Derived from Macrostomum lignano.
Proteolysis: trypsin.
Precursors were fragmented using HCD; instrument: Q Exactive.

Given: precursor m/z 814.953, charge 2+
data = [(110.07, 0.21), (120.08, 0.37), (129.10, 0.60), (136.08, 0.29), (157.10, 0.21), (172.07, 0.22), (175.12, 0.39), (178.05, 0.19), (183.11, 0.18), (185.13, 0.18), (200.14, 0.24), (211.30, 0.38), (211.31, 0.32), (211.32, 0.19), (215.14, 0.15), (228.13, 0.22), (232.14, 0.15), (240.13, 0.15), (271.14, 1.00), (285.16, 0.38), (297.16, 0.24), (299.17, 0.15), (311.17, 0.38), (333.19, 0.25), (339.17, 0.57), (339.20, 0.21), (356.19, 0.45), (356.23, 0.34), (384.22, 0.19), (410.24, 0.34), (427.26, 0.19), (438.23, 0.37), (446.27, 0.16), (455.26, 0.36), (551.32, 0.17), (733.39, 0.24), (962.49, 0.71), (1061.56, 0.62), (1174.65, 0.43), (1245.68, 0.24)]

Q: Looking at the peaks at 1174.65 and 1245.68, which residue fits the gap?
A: The distance between the peaks is 71.03, which fits the residue mass of alanine (A), 71.04.

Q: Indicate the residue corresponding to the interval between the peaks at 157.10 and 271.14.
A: The interval measures 114.04 and matches asparagine (N), residue mass 114.04.

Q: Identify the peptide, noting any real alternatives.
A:
- VGNLAIVTQSAEITGR | near certain

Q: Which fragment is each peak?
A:
| m/z | ion |
|---|---|
| 129.10 | a(2) |
| 157.10 | b(2) |
| 172.07 | GN internal |
| 175.12 | y(1) |
| 185.13 | LA internal |
| 200.14 | NL-CO internal |
| 215.14 | IT internal |
| 228.13 | NL internal |
| 232.14 | y(2) |
| 271.14 | b(3) |
| 285.16 | GNL internal |
| 299.17 | NLA internal |
| 333.19 | y(3) |
| 356.19 | GNLA internal |
| 356.23 | a(4) |
| 384.22 | b(4) |
| 427.26 | a(5) |
| 438.23 | b(5)-NH3 |
| 446.27 | y(4) |
| 455.26 | b(5) |
| 551.32 | b(6)-NH3 |
| 733.39 | y(7) |
| 962.49 | y(9) |
| 1061.56 | y(10) |
| 1174.65 | y(11) |
| 1245.68 | y(12) |

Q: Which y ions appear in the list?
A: y1, y2, y3, y4, y7, y9, y10, y11 and y12.

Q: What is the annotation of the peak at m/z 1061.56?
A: The peak at m/z 1061.56 is assigned to y(10), which represents the last 10 residues (VTQSAEITGR), charge 1+.